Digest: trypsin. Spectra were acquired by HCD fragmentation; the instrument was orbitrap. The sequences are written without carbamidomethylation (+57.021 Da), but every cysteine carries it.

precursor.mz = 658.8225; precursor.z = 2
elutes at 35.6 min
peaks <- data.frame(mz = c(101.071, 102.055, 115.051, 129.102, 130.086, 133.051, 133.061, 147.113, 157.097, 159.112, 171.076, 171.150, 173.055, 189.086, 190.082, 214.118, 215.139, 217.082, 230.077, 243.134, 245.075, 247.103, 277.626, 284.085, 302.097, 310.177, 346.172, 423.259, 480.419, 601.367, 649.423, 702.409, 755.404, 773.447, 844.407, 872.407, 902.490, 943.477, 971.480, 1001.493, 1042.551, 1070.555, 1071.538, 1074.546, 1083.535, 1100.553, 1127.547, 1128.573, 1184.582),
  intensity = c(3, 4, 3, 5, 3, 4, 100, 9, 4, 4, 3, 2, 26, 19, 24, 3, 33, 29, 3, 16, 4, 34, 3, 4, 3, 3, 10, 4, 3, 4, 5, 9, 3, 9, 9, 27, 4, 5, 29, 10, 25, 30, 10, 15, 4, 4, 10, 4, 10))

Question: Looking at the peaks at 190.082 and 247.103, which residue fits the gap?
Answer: The separation is 57.021, consistent with glycine (G) at residue mass 57.021.

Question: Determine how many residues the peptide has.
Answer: It contains 13 residues.

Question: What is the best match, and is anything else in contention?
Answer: SEVGDRVEVVGGN (90%)

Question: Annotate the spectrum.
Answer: imm(E) (102.06); y1-H2O (115.05); internal VG-CO (129.10); y1 (133.06); internal VG (157.10); y2-NH3 (173.06); a2 (189.09); y2 (190.08); internal VGG (214.12); b2 (217.08); y3-NH3 (230.08); y3 (247.10); y4 (346.17); b8 (872.41); a9 (943.48); b9 (971.48); y10 (1001.49); a10 (1042.55); b10 (1070.56); y11-NH3 (1083.54); y11 (1100.55); b11 (1127.55); b12 (1184.58)

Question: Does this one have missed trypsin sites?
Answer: The enzyme failed to cut after R6, giving a count of 1.

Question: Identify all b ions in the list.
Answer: b2, b8, b9, b10, b11 and b12.

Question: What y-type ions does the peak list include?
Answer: y1, y2, y3, y4, y10 and y11.

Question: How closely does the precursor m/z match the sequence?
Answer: The expected m/z is 658.8257, making the error -4.8 ppm.